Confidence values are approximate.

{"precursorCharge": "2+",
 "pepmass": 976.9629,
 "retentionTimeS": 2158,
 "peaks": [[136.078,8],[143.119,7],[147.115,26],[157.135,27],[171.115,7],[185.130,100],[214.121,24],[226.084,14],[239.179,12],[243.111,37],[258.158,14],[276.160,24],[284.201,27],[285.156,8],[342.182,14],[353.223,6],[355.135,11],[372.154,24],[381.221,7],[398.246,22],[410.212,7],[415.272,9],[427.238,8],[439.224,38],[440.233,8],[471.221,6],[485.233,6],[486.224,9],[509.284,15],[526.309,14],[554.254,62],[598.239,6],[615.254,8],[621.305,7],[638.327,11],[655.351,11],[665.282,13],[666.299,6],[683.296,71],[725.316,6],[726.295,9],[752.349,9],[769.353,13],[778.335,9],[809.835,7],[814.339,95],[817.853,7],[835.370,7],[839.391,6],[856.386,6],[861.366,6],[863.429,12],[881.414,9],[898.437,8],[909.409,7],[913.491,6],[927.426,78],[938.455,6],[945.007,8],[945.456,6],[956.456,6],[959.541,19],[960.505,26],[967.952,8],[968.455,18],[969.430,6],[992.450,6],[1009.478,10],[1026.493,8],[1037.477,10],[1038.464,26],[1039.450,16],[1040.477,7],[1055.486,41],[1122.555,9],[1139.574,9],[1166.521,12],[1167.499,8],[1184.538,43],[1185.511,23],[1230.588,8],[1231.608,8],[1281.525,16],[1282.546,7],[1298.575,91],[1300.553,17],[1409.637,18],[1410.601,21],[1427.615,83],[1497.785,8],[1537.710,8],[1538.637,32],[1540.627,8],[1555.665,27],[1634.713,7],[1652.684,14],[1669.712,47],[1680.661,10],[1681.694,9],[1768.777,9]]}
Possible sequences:
- LAVNQENEQLMEDYEK, probability 0.99
Calculated mass: 1951.8833 Da | Precursor mass error: +14.3 ppm | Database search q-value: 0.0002 | Protein match: Alpha-actinin-1 (ACTN1, P12814) | Protein positions: 266-281 | Residues the ladder does not order: L1-A2
Peak identities: [(147.115, "y1+"), (276.160, "y2+"), (439.224, "y3+"), (554.254, "y4+"), (683.296, "y5+"), (814.339, "y6+"), (927.426, "y7+"), (1055.486, "y8+"), (1184.538, "y9+"), (1298.575, "y10+"), (1427.615, "y11+"), (1555.665, "y12+"), (778.335, "y12++"), (1669.712, "y13+"), (835.370, "y13++"), (1768.777, "y14+"), (185.130, "b2+"), (284.201, "b3+"), (398.246, "b4+"), (526.309, "b5+"), (655.351, "b6+"), (898.437, "b8+"), (1026.493, "b9+"), (1139.574, "b10+"), (665.282, "y5-H2O+"), (909.409, "y7-H2O+"), (1037.477, "y8-H2O+"), (1038.464, "y8-NH3+"), (1166.521, "y9-H2O+"), (1167.499, "y9-NH3+"), (1410.601, "y11-NH3+"), (1538.637, "y12-NH3+"), (1652.684, "y13-NH3+"), (381.221, "b4-NH3+"), (509.284, "b5-NH3+"), (638.327, "b6-NH3+"), (881.414, "b8-NH3+"), (1009.478, "b9-NH3+"), (1122.555, "b10-NH3+"), (157.135, "a2+"), (967.952, "prec-H2O++"), (968.455, "prec-NH3++"), (143.119, "internal AV-CO"), (171.115, "internal AV"), (214.121, "internal VN"), (243.111, "internal NQ"), (342.182, "internal VNQ"), (372.154, "internal NQE"), (136.078, "Imm-Y")]

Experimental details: The sample comes from Homo sapiens. Sample details: strain: HK-2; material: cells. The proteins had been digested by trypsin. Fragment spectra were generated by HCD and measured on Q Exactive.